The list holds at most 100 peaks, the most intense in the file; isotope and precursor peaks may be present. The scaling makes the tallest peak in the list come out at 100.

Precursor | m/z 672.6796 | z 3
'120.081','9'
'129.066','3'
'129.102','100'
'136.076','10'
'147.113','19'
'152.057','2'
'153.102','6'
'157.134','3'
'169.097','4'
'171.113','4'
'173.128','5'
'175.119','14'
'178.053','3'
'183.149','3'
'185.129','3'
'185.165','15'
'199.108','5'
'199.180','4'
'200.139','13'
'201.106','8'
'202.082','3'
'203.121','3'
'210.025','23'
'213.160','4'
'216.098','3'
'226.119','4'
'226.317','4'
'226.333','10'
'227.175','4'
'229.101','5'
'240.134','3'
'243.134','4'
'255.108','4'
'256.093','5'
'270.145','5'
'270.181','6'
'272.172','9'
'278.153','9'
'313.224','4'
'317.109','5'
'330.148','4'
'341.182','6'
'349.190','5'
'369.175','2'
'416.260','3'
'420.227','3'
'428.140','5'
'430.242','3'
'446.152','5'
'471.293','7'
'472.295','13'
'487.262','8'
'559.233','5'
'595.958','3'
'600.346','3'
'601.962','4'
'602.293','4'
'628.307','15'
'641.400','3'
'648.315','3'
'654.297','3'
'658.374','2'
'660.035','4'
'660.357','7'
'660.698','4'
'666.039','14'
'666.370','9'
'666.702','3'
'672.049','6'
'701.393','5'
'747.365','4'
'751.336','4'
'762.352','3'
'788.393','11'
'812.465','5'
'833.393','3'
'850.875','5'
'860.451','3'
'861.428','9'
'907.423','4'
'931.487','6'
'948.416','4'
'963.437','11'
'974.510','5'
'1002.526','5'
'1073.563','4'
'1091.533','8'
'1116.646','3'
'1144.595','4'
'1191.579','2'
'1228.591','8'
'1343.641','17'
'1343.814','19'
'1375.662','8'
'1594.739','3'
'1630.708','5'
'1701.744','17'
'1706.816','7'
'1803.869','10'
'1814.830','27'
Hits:
* LVPMTVFHKTDSEDLQR (prob. 0.99)
PTMs: none | Elemental formula: C88H142N24O28S | Monoisotopic mass: 2015.0146 Da | Mass error: +1.2 ppm | Matched intensity: 16% | Precursor neutral mass: 2015.017 Da | Residues whose order the peaks leave open: L1-V2, T5-V6, T10-D11, S12-D14, L15-Q16
Fragment assignments:
  185.165 a2+
  175.119 y1+
  788.393 y13++
  963.437 y8+
  1803.869 y15+
  120.081 imm F
  1375.662 y11+
  1228.591 y10+
  1091.533 y9+
  1706.816 y14+
  747.365 y6+
  213.160 b2+
  601.962 y15+++
  602.293 y15+++ isotope
  416.260 y3+

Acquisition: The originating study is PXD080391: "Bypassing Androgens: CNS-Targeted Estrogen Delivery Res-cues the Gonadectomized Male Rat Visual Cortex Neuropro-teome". The origin of the sample is Rattus norvegicus. Sample details: strain: Brown Norway; material: visual cortex; treatment: orchiectomy. The digest was prepared with trypsin. Analysis was carried out on Orbitrap Exploris 480.